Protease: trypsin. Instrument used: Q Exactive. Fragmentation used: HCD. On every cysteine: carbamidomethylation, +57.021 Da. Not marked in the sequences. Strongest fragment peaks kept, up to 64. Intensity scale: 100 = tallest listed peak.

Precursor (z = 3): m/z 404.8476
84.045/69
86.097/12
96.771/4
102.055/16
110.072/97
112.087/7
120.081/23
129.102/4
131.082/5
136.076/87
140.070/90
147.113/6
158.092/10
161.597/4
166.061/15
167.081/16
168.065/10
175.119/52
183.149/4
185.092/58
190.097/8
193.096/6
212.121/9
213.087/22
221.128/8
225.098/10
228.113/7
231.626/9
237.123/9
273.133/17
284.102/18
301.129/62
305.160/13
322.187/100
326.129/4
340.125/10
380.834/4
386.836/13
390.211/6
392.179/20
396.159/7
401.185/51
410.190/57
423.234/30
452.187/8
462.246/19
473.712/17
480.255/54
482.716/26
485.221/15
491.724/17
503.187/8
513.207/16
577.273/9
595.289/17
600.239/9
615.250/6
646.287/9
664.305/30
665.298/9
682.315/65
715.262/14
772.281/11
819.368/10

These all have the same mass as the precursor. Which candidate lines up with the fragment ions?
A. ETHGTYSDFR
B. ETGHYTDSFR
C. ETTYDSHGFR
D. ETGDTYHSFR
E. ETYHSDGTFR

Candidate E.

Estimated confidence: very strong, 99%
Matched peaks: 84.05 [imm E-H2O], 102.06 [a1+], 110.07 [imm H], 112.09 [imm R-NH3], 120.08 [imm F], 136.08 [imm Y], 158.09 [y1-NH3+], 161.60 [y2++], 175.12 [y1+], 212.12 [y3++], 213.09 [b2-H2O+], 225.10 [internal HS], 231.63 [y4-H2O++], 273.13 [internal YH-CO], 301.13 [internal YH], 305.16 [y2-NH3+], 322.19 [y2+], 340.13 [internal HSD], 401.19 [y7-H2O++], 410.19 [y7++], 423.23 [y3+], 462.25 [y4-H2O+], 480.26 [y4+], 482.72 [y8-H2O++], 491.72 [y8++], 503.19 [internal YHSD], 513.21 [b4-H2O+], 577.27 [y5-H2O+], 600.24 [b5-H2O+], 664.31 [y6-H2O+], 682.32 [y6+], 715.26 [b6-H2O+], 772.28 [b7-H2O+], 819.37 [y7+]